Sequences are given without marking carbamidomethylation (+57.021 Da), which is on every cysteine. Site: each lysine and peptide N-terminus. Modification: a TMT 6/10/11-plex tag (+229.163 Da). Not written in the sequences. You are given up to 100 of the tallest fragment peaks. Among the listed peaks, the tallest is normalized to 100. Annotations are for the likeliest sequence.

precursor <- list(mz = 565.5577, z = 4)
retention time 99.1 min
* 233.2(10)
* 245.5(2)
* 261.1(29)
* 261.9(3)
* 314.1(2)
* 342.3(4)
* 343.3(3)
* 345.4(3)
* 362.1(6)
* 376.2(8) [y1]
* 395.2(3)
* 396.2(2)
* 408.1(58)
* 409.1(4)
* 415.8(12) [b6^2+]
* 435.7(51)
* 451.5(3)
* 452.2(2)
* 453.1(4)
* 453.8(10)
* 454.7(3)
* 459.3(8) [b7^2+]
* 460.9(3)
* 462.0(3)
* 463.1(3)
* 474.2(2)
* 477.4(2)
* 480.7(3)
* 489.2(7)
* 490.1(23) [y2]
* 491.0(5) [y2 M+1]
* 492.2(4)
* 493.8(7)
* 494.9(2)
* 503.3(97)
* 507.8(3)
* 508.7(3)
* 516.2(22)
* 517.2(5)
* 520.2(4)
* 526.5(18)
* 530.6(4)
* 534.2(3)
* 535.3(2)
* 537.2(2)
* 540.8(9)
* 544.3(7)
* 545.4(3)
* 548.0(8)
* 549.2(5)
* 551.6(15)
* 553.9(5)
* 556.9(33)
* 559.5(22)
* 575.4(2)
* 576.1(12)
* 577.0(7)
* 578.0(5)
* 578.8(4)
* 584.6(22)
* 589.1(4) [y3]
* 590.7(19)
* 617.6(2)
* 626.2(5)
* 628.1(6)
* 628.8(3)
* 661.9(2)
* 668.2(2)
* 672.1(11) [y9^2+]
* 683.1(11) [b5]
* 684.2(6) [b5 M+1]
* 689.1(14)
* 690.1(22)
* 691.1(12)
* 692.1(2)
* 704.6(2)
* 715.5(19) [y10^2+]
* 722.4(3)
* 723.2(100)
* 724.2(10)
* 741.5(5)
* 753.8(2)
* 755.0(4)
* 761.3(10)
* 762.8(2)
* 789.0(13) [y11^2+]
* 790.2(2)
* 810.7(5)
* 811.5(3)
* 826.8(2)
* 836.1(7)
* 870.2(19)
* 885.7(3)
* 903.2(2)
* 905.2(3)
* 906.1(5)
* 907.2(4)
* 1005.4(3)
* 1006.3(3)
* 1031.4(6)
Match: LPSGVFSSDFQEFVNK
Estimated confidence: fairly confident, 90%
Competing matches: none
Modifications: only the fixed ones
Formula: C99[13C]8H161N21[15N]2O30
Theoretical neutral mass: 2258.1989 Da
Precursor error: +1.2 ppm
Bonds covered: 6 of 15
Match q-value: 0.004
Observed mass: 2258.202 Da

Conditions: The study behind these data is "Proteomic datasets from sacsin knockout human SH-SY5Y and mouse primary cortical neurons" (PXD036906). In terms of species, the sample is from Mus musculus. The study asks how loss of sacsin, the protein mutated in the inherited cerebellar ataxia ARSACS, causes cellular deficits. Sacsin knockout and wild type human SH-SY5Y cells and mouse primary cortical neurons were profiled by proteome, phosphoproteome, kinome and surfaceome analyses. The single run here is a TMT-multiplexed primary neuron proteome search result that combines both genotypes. The peptides result from digestion with trypsin. Precursors were fragmented using CID. MS2 resolution: low (0.5 m/z tolerance).